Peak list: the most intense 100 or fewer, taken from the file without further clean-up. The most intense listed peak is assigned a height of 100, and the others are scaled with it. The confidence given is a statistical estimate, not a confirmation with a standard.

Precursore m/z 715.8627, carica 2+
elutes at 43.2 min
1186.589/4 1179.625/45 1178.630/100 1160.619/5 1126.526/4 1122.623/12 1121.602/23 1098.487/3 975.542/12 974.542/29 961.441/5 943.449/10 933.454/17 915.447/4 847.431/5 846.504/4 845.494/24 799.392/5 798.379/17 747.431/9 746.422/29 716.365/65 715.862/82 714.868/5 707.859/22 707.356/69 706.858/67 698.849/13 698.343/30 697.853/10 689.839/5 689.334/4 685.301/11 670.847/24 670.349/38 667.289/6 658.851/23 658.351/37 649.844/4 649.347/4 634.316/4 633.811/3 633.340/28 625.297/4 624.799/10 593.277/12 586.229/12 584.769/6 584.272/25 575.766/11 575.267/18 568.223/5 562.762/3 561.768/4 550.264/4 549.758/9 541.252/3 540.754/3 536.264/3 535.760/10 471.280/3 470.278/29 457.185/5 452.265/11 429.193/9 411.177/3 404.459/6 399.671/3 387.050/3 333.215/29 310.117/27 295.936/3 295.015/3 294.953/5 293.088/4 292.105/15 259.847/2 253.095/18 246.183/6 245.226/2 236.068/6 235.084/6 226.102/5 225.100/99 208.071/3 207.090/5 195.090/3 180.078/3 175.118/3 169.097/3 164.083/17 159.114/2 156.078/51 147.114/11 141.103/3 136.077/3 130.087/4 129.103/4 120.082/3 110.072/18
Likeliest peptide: N[Deamidated]HGFEVLYHSVK
P(correct): 99%
PTMs: deamidation on N1
Chemical formula: C66H95N17O19
Monoisotopic mass: 1429.6990 Da
Precursor error: +8.3 ppm
Intensity explained: 77%
Bonds covered: 11 of 11
Protein match: F-BAR domain only protein 1 (FCHO1, O14526)
Measured neutral mass: 1429.711 Da
Order not shown by the fragments: none
Assignments: 110.072 [imm(H)] | 120.082 [imm(F)] | 129.103 [y1-H2O+] | 130.087 [y1-NH3+] | 136.077 [imm(Y)] | 147.114 [y1+] | 195.090 [int HG] | 225.100 [a2+] | 226.102 [a2+ 13C] | 235.084 [b2-H2O+] | 236.068 [b2-NH3+] | 246.183 [y2+] | 253.095 [b2+] | 292.105 [b3-H2O+] | 293.088 [b3-NH3+] | 310.117 [b3+] | 333.215 [y3+] | 429.193 [a4+] | 452.265 [y4-H2O+] | 457.185 [b4+] | 470.278 [y4+] | 471.280 [y4+ 13C] | 540.754 [b9-H2O++] | 541.252 [b9-H2O++ 13C] | 549.758 [b9++] | 550.264 [b9++ 13C] | 568.223 [b5-H2O+] | 584.272 [b10-H2O++] | 584.769 [b10-H2O++ 13C] | 586.229 [b5+] | 593.277 [b10++] | 633.340 [y5+] | 633.811 [b11-H2O++] | 634.316 [b11-H2O++ 13C] | 649.347 [y11-H2O++] | 649.844 [y11-NH3++] | 658.351 [y11++] | 658.851 [y11++ 13C] | 667.289 [b6-H2O+] | 685.301 [b6+] | 706.858 [p-H2O++] | 707.356 [p-NH3++] | 707.859 [p-NH3++ 13C] | 715.862 [p++] | 716.365 [p++ 13C] | 746.422 [y6+] | 747.431 [y6+ 13C] | 798.379 [b7+] | 845.494 [y7+] | 846.504 [y7+ 13C] | 933.454 [a8+] | 943.449 [b8-H2O+] | 961.441 [b8+] | 974.542 [y8+] | 975.542 [y8+ 13C] | 1098.487 [b9+] | 1121.602 [y9+] | 1160.619 [y10-H2O+] | 1178.630 [y10+] | 1179.625 [y10+ 13C]

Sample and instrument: The sample was sourced from Homo sapiens. Proteins were cut into peptides with trypsin. For these spectra the fragmentation method was HCD.